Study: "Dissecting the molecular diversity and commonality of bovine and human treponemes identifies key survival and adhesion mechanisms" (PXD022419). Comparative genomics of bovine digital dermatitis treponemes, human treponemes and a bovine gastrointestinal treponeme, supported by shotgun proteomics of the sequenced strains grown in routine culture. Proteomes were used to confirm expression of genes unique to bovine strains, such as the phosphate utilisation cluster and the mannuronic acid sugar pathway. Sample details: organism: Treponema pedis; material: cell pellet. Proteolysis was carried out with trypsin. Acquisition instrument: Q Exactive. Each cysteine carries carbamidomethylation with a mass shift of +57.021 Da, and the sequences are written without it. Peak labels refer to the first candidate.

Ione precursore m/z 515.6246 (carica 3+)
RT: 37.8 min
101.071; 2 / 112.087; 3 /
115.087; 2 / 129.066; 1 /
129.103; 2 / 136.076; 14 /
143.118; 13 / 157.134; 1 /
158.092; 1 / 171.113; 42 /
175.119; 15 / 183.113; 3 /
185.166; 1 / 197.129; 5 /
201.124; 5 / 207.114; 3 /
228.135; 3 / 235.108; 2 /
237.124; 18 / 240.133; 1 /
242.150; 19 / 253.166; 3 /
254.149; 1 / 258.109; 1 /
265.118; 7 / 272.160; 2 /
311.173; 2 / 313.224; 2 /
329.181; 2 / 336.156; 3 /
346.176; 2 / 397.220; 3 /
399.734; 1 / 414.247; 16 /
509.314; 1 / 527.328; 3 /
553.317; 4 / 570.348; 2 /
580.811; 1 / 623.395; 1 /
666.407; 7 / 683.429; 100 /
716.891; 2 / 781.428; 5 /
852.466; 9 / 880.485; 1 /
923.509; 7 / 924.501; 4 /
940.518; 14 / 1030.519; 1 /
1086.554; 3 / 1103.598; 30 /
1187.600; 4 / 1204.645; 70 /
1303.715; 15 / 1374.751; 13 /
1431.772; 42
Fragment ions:
internal GA-CO	101.07
immonium R-NH3	112.09
internal GA	129.07
immonium Y	136.08
a_2	143.12
y_1-NH3	158.09
b_2	171.11
y_1	175.12
internal VT-H2O	183.11
internal VT	201.12
internal YA-CO	207.11
internal GAV	228.14
internal YA	235.11
internal TY-CO	237.12
internal PAA	240.13
b_3	242.15
internal AVT-H2O	254.15
internal AAD	258.11
internal TY	265.12
internal AVT	272.16
internal GAVT	329.18
internal TYA	336.16
y_4-NH3	397.22
y_7++	399.73
y_4	414.25
y_5-NH3	553.32
y_5	570.35
y_6-NH3	666.41
y_6	683.43
y_7-NH3	781.43
y_8-NH3	852.47
y_9-NH3	923.51
y_10	1103.60
y_11	1204.65
y_12	1303.72
y_13	1374.75
y_14	1431.77
Ranking:
#1 LGAVTYAADIRPAAR [99%]
Formula: C68H113N21O20
Monoisotopic mass: 1543.8471 Da
Mass error: +3.2 ppm
Matched intensity: 90%
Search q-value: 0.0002
Precursor neutral mass: 1543.852 Da
Residues whose order the peaks leave open: Y6-A8, P12-A14